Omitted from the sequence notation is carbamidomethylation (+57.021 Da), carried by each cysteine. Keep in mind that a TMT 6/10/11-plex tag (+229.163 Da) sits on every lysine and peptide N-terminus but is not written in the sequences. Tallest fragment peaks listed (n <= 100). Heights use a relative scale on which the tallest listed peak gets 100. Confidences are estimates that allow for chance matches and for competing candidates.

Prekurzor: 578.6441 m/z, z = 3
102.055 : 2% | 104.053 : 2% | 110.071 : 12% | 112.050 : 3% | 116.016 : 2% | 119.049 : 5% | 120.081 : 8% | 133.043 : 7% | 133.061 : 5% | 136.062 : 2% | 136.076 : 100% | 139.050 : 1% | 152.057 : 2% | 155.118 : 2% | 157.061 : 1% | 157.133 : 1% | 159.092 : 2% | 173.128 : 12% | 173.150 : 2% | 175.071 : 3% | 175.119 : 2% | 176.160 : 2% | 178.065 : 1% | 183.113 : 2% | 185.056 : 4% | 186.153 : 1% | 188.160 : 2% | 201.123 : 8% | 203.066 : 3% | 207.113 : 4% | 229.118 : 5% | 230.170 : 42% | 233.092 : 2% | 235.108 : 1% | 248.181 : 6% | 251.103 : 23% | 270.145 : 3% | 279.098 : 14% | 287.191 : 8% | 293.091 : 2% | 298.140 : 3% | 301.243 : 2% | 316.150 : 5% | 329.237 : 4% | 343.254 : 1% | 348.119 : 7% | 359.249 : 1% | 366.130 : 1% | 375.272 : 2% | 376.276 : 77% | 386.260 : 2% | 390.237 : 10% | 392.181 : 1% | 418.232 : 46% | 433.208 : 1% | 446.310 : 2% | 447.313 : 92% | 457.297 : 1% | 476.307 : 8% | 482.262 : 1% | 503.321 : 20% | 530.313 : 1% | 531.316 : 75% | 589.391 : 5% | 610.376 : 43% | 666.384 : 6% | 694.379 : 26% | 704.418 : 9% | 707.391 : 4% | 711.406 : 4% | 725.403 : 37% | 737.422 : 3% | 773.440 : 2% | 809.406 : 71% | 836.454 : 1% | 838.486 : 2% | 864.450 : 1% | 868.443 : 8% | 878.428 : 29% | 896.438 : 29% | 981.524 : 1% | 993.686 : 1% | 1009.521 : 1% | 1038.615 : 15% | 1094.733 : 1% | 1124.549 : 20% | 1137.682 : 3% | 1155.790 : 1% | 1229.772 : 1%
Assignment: GMIYDSLDYAK [0.99]
PTMs: only the fixed ones
Calculated monoisotopic mass: 1732.9112 Da
From protein: Small ribosomal subunit protein eS24 (RPS24, P62847)
Taxon: Homo sapiens
Observed mass: 1732.910 Da
Termini: one end was not made by the enzyme
Peaks accounted for: 136.076 = Imm-Y, 447.313 = y2, 376.276 = y1, 531.316 = b3, 809.406 = b5, 418.232 = b2, 610.376 = y3, 230.170 = tag ion, 725.403 = y4, 896.438 = b6, 878.428 = b6-H2O, 694.379 = b4, 251.103 = YD-CO internal, 1124.549 = b8, 503.321 = a3, 279.098 = YD internal, 173.128 = SL-CO internal, 390.237 = a2, 287.191 = b1, 868.443 = a6, 201.123 = SL internal, 348.119 = YDS-H2O internal, 666.384 = a4, 229.118 = LD internal, 316.150 = DSL internal, 185.056 = DS-H2O internal, 207.113 = YA-CO internal, 707.391 = y4-H2O, 203.066 = DS internal, 298.140 = DSL-H2O internal, 175.071 = DS-CO internal, 104.053 = Imm-M, 838.486 = y5, 183.113 = SL-H2O internal, 359.249 = y1-NH3, 235.108 = YA internal, 366.130 = YDS internal, 1009.521 = b7, 392.181 = IYD internal, 981.524 = a7

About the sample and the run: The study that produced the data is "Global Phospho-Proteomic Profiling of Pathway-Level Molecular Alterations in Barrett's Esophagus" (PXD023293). The sample material stems from Homo sapiens. Sample details: material: esophageal biopsy; multiplexed: Barrett's esophagus, paired adjacent normal and non-Barrett's control biopsies. Peptides were produced with trypsin as the protease. Note that the instrument was Q Exactive HF-X. Multiply charged fragments may be listed at their singly charged m/z, since the data were charge-deconvoluted.